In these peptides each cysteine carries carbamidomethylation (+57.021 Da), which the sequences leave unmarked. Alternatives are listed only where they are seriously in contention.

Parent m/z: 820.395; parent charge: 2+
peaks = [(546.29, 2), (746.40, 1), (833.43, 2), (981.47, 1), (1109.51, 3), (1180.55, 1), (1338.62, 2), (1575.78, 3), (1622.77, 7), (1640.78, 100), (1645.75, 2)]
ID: K(lac)TGTAEM(ox)SSILEER, probability 40%; alternatively none of these, probability 60%
Neutral mass: 1638.775 Da
Fragment matches: 546.29 = y4, 746.40 = y6, 833.43 = y7, 1109.51 = y9, 1180.55 = y10, 1338.62 = y12

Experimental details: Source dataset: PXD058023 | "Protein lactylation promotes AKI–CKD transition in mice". The sample is from Mus musculus. Sample details: material: kidney. Protein digestion was performed with trypsin. Instrument for these spectra: timsTOF Pro. Note that fragments of known charge are reported as if singly charged.